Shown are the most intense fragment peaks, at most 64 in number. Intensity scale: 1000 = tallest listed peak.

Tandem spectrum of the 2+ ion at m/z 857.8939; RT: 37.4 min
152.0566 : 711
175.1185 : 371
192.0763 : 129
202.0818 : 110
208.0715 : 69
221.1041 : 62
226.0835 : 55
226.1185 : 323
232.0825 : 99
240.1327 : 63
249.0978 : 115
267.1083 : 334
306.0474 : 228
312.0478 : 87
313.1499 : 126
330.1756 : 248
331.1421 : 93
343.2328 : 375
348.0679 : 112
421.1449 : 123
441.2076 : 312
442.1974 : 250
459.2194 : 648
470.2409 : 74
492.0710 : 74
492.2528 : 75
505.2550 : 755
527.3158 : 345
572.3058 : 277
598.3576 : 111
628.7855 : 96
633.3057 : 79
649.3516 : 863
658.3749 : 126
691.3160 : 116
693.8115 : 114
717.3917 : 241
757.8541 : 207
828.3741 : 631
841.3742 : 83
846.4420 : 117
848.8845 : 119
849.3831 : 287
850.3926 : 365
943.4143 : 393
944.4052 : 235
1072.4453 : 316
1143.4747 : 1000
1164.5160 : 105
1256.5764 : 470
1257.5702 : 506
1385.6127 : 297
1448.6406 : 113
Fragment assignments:
y1	175.1185
b2	202.0818
b3-NH3	313.1499
b3	330.1756
int(AMQ)	331.1421
b4-H2O	441.2076
b4-NH3	442.1974
b4	459.2194
y4	505.2550
b5	572.3058
y11²⁺	628.7855
y6	691.3160
y7	828.3741
precursor-H2O²⁺	848.8845
precursor-NH3²⁺	849.3831
y8	943.4143
y9	1072.4453
y10	1143.4747
y11	1256.5764
y11+i	1257.5702
y12	1385.6127
First choice: SNKEIAEDHADAMQR (99%)
Calculated mass: 1713.7740 Da | Precursor mass error: -0.5 ppm | Explained intensity: 54% | Backbone bonds with an ion: 10 of 14 | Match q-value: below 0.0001 | Protein's organism: Ruegeria pomeroyi | Precursor neutral mass: 1713.773 Da | Order not fixed by the main ion series: S1-N2, A10-D11, A12-Q14

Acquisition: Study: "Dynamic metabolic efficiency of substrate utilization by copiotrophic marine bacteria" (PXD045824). Organisms in this study: Alteromonas macleodii and Ruegeria pomeroyi DSS-3. Sample conditions: strain: DSS-3; material: cells; medium: glucose + acetate. Protease for the digest: trypsin. Which instrument? Orbitrap Fusion.